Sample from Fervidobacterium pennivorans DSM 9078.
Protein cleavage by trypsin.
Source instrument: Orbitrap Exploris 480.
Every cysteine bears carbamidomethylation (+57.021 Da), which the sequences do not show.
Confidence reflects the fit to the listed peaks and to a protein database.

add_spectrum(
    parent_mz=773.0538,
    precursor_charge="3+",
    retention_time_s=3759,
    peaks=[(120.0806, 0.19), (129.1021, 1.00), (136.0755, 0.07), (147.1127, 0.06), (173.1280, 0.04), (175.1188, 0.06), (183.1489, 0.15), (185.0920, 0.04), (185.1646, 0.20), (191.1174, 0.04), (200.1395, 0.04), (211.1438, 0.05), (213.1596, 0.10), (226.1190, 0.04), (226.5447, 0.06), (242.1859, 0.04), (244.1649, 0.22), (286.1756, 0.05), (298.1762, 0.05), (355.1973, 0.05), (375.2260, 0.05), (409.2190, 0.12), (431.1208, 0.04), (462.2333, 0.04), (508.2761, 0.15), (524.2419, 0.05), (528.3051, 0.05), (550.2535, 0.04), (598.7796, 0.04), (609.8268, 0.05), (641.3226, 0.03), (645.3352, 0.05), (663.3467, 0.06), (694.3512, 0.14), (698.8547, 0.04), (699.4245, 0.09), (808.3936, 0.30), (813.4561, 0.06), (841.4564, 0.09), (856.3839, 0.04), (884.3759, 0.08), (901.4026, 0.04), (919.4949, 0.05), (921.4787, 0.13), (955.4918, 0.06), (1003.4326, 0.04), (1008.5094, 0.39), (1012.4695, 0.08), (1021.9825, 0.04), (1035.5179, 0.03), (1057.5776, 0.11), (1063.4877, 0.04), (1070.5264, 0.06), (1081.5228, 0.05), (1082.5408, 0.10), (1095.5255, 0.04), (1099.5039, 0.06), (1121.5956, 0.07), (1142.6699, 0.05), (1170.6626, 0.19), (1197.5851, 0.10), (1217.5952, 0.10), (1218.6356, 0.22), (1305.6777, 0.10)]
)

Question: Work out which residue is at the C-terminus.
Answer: R (arginine).

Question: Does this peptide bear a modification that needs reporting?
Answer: No.

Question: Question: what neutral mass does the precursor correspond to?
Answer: The neutral mass is 2316.140 Da, from (m/z − 1.00728) × 3.

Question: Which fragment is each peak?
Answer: 175.1188 (y1+ +R); 409.2190 (y3+ +YA); 524.2419 (y4+ +D); 694.3512 (y6+ +GL); 808.3936 (y7+ +N); 921.4787 (y8+ +I); 1008.5094 (y9+ +S); 1121.5956 (y10+ +I); 1218.6356 (y11+ +P); 609.8268 (y11++); 1305.6777 (y12+ +S); 884.3759 (b7+); 1012.4695 (b8+ +K); 1099.5039 (b9+ +S); 550.2535 (b9++); 598.7796 (b10++ +P); 856.3839 (a7+); 298.1762 (internal-SPI); 120.0806 (immonium F); 136.0755 (immonium Y)

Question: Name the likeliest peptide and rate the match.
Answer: KFDENSYKSPISINGLDYAR
How sure: confident
Likely co-fragmented peptide: IVEM[Oxidation]GDVNEVFDNPVHPYTK, charge 3, m/z 773.70; its peaks: 147.1127 (y1+); 213.1596 (b2+); 508.2761 (y4+); 645.3352 (y5+); 841.4564 (y7+); 955.4918 (y8+); 1003.4326 (b9+); 1070.5264 (y9+); 1217.5952 (y10+)